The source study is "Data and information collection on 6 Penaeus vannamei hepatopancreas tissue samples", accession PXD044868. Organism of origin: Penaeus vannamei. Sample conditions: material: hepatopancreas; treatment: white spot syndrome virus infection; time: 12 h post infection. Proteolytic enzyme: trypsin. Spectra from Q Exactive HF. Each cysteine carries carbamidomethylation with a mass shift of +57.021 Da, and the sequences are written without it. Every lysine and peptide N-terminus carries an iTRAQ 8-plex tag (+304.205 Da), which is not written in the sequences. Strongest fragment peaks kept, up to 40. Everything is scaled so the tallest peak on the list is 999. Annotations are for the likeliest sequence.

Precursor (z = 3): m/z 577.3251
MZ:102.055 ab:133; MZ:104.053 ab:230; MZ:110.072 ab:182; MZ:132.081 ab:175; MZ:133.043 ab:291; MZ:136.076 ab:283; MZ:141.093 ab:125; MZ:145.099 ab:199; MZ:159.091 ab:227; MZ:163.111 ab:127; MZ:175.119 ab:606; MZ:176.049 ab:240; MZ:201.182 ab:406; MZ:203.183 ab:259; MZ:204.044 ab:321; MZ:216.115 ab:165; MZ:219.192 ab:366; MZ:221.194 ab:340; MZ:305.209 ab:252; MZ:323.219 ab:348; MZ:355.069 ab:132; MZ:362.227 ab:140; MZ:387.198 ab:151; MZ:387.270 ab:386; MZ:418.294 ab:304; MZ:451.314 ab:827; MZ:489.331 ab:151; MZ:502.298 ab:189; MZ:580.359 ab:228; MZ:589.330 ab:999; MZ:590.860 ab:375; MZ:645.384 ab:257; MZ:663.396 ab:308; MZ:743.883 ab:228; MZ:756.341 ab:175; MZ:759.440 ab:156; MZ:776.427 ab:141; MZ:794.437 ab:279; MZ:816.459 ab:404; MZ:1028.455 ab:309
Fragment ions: E immonium at 102.055 | M immonium at 104.053 | tag ion at 305.209 | b1 at 418.294 | y1 at 451.314 | b2 at 489.331 | y2 at 580.359 | b4-H2O at 645.384 | b4 at 663.396 | b5-H2O at 776.427 | b5 at 794.437
Ranking:
- LASSMLNEEK, 99%
Elemental formula: C60[13C]14H128N18[15N]2O24S
Monoisotopic mass: 1728.9541 Da
Precursor mass error: -0.4 ppm
Explained intensity: 27%
Bonds covered: 6 of 9
Protein: Putative phosphoglucomutase-2 (C7M84_004699, A0A423TJV3)
Residues whose order the peaks leave open: L6-E8